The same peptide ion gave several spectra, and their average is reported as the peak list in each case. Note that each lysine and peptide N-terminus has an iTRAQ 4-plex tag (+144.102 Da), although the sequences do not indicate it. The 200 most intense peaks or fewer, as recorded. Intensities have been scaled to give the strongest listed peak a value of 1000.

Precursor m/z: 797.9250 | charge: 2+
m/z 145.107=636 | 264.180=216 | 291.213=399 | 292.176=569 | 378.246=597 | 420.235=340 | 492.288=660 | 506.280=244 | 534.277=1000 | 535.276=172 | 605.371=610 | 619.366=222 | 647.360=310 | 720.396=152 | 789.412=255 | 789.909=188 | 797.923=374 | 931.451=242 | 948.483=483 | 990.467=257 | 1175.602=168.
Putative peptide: FQNINNDINSK
Certainty: 99%
Modifications: only the fixed ones
Chemical formula: C63[13C]6H111N19[15N]2O22
Monoisotopic mass: 1593.8355 Da
Order not fixed by the main ion series: none
Interpreted peaks: 534.277 [b3], 492.288 [y3], 145.107 [tag ion], 605.371 [y4], 378.246 [y2], 292.176 [b1], 948.483 [y7], 291.213 [y1], 797.923 [precursor 2+], 420.235 [b2], 647.360 [b4], 990.467 [b7], 789.412 [precursor-NH3 2+], 506.280 [a3], 931.451 [y7-NH3], 619.366 [a4], 264.180 [a1], 789.909 [precursor-NH3 2+ isotope], 535.276 [b3 isotope], 1175.602 [y9], 720.396 [y5]

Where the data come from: The specimen is from Plasmodium falciparum. Fragmentation | HCD.